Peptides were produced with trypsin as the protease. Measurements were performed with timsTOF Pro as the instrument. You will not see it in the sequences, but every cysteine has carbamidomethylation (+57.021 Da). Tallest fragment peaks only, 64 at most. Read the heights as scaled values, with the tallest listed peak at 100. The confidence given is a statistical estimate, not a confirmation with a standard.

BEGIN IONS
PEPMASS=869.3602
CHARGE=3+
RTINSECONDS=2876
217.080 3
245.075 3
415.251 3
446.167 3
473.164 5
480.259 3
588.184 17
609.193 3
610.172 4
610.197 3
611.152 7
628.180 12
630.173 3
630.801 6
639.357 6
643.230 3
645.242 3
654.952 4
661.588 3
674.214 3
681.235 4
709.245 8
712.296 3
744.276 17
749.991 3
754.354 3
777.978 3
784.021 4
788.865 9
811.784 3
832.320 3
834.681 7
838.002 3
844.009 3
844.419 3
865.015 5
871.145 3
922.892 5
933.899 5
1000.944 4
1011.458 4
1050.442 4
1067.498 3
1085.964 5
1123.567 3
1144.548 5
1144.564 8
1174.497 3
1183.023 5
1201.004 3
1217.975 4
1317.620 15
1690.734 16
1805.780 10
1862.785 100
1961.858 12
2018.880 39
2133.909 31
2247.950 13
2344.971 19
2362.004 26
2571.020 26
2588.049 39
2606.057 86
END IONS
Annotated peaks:
* 1862.785 = y16
* 2606.057 = parent
* 2018.880 = y18
* 2133.909 = y19
* 2362.004 = y21
* 2344.971 = y21-NH3
* 744.276 = b7
* 588.184 = b5
* 1690.734 = y14
* 2247.950 = y20
* 628.180 = b6-NH3
* 1961.858 = y17
* 1805.780 = y15
* 1144.564 = y9
* 639.357 = y5
* 922.892 = y16-H2O++
* 473.164 = b4
* 1000.944 = y18-H2O++
* 245.075 = b2
* 217.080 = a2
* 749.991 = y20+++
Interpretation: DENNDGVGDDCVGDFDKDHVIDR
Probability correct: 90%
Competing matches: none
Chemical formula: C104H156N32O45S
Mass error: -1.4 ppm
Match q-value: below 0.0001
Neutral mass: 2605.059 Da
Order not fixed by the main ion series: D1-E2, D10-D14, F15-D18, H19-R23